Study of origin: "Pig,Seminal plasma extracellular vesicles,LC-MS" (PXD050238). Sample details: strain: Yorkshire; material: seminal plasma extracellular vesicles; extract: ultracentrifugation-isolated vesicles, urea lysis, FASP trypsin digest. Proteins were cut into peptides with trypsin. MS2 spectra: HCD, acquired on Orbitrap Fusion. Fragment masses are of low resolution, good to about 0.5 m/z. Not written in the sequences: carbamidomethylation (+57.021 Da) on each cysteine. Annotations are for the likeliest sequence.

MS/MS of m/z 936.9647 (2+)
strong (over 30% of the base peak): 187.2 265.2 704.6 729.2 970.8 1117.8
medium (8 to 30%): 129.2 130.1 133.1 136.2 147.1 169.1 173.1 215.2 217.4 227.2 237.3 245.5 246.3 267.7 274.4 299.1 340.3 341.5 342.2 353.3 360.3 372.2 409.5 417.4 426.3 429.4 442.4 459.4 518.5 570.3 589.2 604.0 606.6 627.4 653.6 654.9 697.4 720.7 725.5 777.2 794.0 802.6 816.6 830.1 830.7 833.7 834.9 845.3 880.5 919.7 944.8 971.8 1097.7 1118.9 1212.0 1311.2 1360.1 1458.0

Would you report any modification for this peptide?
Modifications to report: none.

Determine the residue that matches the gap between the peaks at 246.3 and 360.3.
The observed gap, 114.0, agrees with the residue mass of asparagine (N), 114.0.

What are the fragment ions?
- a2, 187.2
- y12++ or b12++, 729.2
- y9, 1117.8
- y6, 704.6
- y8, 970.8
- y7, 833.7
- b2, 215.2
- b4 or y4, 417.4
- y1, 147.1
- y2, 246.3
- y5, 518.5
- a3, 274.4
- y9 isotope, 1118.9
- y3, 360.3
- y14++, 830.1
- y11, 1360.1
- y7-NH3, 816.6
- y7 isotope, 834.9

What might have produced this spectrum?
1. TLSDPELFHEWTGNVK, probability 99%

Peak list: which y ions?
y1, y2, y3, y5, y6, y7, y8, y9, y11 and y14.

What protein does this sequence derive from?
Aspartate aminotransferase, cytoplasmic (GOT1, P00503), residues 310 to 325; the same sequence is also encoded elsewhere (other genes: 2).

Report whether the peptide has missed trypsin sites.
Zero.

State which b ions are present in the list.
b2.